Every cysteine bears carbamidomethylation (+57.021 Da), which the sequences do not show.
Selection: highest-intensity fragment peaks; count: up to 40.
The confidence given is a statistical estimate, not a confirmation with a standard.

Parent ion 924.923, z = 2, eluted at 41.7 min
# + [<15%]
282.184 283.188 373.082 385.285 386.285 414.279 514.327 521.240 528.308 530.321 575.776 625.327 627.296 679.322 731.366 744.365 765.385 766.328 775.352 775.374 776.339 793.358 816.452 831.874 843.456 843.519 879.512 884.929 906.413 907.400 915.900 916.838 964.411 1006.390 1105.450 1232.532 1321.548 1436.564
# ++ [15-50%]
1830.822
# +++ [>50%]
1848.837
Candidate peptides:
1. VSLLDDTVY(ph)ECVVEK: high
Intensity explained: 63% | Protein match: Protein 4.1 (EPB41, P11171) | Neutral mass: 1847.831 Da
Annotated peaks:
* 1006.39 = y7+
* 1105.45 = y8+
* 1321.55 = y10+
* 1436.56 = y11+
* 831.87 = y13++
* 528.31 = b5+
* 744.37 = b7+
* 843.46 = b8+
* 766.33 = y12-H2O++
* 282.18 = b3-H2O+
* 625.33 = b6-H2O+
* 915.90 = precursor-H2O++
* 1848.84 = precursor+

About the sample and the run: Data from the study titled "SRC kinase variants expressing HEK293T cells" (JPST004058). In terms of species, the sample is from Homo sapiens. Sample conditions: strain: HEK293T; material: cell lysate; extract: TiO2 phosphopeptide enrichment. The proteins underwent trypsin digestion.